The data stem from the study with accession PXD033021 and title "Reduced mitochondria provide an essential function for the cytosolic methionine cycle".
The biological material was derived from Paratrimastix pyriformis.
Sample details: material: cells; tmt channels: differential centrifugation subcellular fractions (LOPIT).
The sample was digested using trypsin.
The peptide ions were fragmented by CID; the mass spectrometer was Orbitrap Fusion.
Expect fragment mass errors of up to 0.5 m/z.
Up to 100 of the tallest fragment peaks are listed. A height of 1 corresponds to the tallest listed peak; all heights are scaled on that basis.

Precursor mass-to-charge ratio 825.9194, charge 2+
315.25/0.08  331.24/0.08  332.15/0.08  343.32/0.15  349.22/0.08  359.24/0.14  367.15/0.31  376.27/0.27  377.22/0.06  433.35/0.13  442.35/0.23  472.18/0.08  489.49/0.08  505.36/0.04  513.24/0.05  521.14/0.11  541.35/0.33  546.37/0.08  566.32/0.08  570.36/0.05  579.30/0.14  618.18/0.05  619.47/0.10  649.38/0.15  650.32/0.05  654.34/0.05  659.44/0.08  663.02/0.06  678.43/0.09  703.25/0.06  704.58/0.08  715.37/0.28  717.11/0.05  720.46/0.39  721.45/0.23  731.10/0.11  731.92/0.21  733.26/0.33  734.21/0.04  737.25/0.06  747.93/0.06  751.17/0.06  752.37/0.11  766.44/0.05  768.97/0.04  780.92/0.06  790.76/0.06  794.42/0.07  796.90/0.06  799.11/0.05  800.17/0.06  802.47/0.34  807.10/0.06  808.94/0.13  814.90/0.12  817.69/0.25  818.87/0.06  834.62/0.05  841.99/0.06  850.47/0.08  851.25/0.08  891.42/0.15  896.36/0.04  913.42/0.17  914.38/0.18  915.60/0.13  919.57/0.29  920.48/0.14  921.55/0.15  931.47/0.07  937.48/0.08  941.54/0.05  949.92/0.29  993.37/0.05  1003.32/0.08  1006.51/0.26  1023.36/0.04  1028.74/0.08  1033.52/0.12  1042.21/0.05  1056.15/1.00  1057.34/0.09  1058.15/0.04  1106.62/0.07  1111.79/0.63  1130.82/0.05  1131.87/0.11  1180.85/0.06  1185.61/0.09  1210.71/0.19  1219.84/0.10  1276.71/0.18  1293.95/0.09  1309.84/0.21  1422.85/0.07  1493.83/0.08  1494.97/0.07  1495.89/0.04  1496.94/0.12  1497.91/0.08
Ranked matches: {"[+42.0106]-M[+15.9949]ESDPLSIAC[+57.0215]IK[+229.1629]": "strong, 90%"}
Elemental formula: C67[13C]4H120N15[15N]O24S2
Calculated mass: 1649.8207 Da
Mass error: +2.1 ppm
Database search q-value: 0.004
Observed mass: 1649.824 Da
Order not shown by the fragments: M1-D4, S7-I8
Marked peaks: 359.24 (y1-NH3), 376.27 (y1), 377.22 (y1 13C), 489.49 (y2), 521.14 (b4), 618.18 (b5), 649.38 (y3), 650.32 (y3 13C), 720.46 (y4), 721.45 (y4 13C), 731.10 (b6), 800.17 (b7-H2O), 913.42 (b8-H2O), 931.47 (b8), 1033.52 (y7), 1130.82 (y8)